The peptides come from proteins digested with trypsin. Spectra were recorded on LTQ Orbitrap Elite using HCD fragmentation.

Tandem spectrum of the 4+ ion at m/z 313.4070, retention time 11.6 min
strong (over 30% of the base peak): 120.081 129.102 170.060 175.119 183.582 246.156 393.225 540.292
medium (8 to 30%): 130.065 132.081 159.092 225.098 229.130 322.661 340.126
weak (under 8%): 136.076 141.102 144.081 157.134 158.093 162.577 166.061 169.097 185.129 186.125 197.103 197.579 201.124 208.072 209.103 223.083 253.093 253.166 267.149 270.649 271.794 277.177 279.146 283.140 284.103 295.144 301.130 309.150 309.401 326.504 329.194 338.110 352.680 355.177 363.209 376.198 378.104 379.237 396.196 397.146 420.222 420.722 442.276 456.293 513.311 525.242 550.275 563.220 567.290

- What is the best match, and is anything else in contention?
  WSHDGKFFAR
Estimated probability: 99%
Next best: none close

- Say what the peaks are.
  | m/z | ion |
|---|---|
| 120.081 | F immonium |
| 158.093 | y1-NH3 |
| 159.092 | W immonium |
| 175.119 | y1 |
| 186.125 | internal-GK |
| 197.103 | internal-SH-CO |
| 225.098 | internal-SH |
| 229.130 | y2-NH3 |
| 246.156 | y2 |
| 253.093 | internal-HD |
| 267.149 | internal-FF-CO |
| 270.649 | y4^2 |
| 295.144 | internal-FF |
| 309.150 | precursor-NH3^4 |
| 309.401 | precursor-NH3^4 iso1 |
| 326.504 | y8^3 |
| 340.126 | internal-SHD |
| 363.209 | y6^2 |
| 376.198 | y3-NH3 |
| 393.225 | y3 |
| 397.146 | internal-SHDG |
| 420.722 | y7^2 |
| 540.292 | y4 |

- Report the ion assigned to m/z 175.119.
  The signal at m/z 175.119 corresponds to y1, namely the last residue (R), charge 1+.

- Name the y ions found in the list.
  y1, y2, y3, y4, y6, y7 and y8.

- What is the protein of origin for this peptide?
  Eukaryotic translation initiation factor 3 subunit B (Eif3b, Q8JZQ9), residues 420 to 429.

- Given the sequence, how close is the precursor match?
  Calculation gives m/z 313.4071, hence an error of -0.3 ppm.